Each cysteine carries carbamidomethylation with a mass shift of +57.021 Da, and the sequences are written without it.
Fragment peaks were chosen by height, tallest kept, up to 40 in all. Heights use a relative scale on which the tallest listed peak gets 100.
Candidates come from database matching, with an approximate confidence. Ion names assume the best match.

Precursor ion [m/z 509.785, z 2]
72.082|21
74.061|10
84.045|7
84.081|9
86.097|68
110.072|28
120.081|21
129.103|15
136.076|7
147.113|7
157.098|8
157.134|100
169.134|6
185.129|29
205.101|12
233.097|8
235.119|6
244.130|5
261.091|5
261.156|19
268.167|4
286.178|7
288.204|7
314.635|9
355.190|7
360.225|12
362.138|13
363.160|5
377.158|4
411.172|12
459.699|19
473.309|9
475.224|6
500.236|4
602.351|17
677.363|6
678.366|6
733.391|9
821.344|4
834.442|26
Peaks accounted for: 147.11 [y1] | 261.16 [y2] | 360.23 [y3] | 473.31 [y4] | 602.35 [y5] | 733.39 [y6] | 834.44 [y7] | 185.13 [b2] | 286.18 [b3] | 129.10 [y1-H2O] | 244.13 [y2-NH3] | 268.17 [b3-H2O] | 157.13 [a2] | 205.10 [internal TM-CO] | 233.10 [internal TM] | 261.09 [internal ME] | 362.14 [internal TME] | 475.22 [internal ITME] | 72.08 [V immonium] | 74.06 [T immonium] | 84.05 [E-H2O immonium] | 84.08 [K-NH3 immonium] | 86.10 [L/I immonium]
Candidate peptides:
  AITMEIVNK (prob. 99%)
Formula: C44H79N11O14S; Calculated mass: 1017.5529 Da; Protein: Midasin (MDN1, Q9NU22); Species: Homo sapiens; Measured neutral mass: 1017.555 Da; Stretches of unproven order: A1-I2

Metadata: The sample originates from Homo sapiens. Recorded for this sample: treatment: SP1 motif DNA; method: label-free; digestion: trypsin and LysC. Proteolysis was carried out with trypsin. Fragmentation | HCD.